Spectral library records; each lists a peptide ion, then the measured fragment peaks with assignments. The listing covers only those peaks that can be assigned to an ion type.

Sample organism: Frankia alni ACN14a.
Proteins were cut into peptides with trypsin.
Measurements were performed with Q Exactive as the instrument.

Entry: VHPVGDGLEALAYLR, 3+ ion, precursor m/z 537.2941
(136.076,53) "Y immonium"
(175.119,78) "y1"
(237.135,22) "b2"
(288.203,32) "y2"
(451.267,34) "y3"
(522.305,100) "y4"
(635.391,44) "y5"
(662.327,55) "b7"
(706.425,43) "y6"
(775.410,29) "b8"
(835.467,19) "y7"
(904.460,24) "b9"
(975.492,17) "b10"
ID confidence: 0.99

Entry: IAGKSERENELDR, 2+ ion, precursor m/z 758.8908
(112.087,4) "R-NH3 immonium"
(175.119,100) "y1"
(186.124,13) "GK internal"
(403.230,19) "y3"
(586.314,4) "b6"
(646.321,6) "y5"
(658.308,4) "y11-NH3²⁺"
(666.824,5) "y11²⁺"
(693.834,7) "y12-NH3²⁺"
(749.883,40) "precursor-H2O²⁺"
(750.378,91) "precursor-NH3²⁺"
(775.362,4) "y6"
(1114.543,16) "b10"
(1130.500,5) "y9-NH3"
(1342.661,66) "b12"
ID confidence: 0.99

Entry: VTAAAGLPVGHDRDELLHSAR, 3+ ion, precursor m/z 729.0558
(169.133,5) "PV-CO internal"
(173.092,8) "TA internal"
(173.129,17) "a2"
(175.120,16) "y1"
(183.113,27) "b2-H2O"
(197.129,6) "PV internal"
(201.124,17) "b2"
(244.129,9) "TAA internal"
(254.150,31) "b3-H2O"
(271.140,4) "AAAG internal"
(272.161,9) "b3"
(313.189,3) "AAGL internal"
(315.166,7) "TAAA internal"
(315.203,4) "a4"
(325.186,4) "b4-H2O"
(343.198,9) "b4"
(471.256,3) "b6"
(548.799,8) "y9²⁺"
(703.353,8) "y12²⁺"
(792.398,5) "y14-H2O²⁺"
(792.905,12) "b16-H2O²⁺"
(801.412,100) "y14²⁺"
(825.458,10) "y7"
(857.952,10) "y15²⁺"
(858.457,13) "b17²⁺"
(877.956,4) "y16-NH3²⁺"
(886.465,75) "y16²⁺"
(921.983,56) "y17²⁺"
(940.490,4) "y8"
(948.987,3) "y18-NH3²⁺"
(957.504,41) "y18²⁺"
(984.510,8) "y19-NH3²⁺"
(993.023,50) "y19²⁺"
(1043.547,15) "y20²⁺"
(1096.585,4) "y9"
ID confidence: 0.99

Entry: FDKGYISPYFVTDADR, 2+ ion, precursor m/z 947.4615
(173.128,8) "IS-CO internal"
(175.119,33) "y1"
(201.123,5) "IS internal"
(244.129,11) "DK internal"
(263.103,5) "b2"
(316.151,5) "VTD internal"
(334.174,6) "GYI internal"
(361.183,27) "y3"
(373.188,5) "b3-H2O"
(391.199,8) "b3"
(430.209,8) "b4-H2O"
(448.221,18) "b4"
(462.273,9) "KGYI internal"
(577.256,9) "y5"
(583.288,19) "a5"
(611.281,25) "b5"
(676.323,8) "y6"
(696.373,9) "a6"
(724.368,17) "b6"
(811.396,8) "b7"
(816.409,10) "y14²⁺"
(816.906,12) "y14²⁺ M+1"
(823.392,7) "y7"
(986.458,5) "y8"
(1083.511,81) "y9"
(1170.544,100) "y10"
(1283.628,46) "y11"
(1446.694,16) "y12"
(1503.717,36) "y13"
ID confidence: 0.90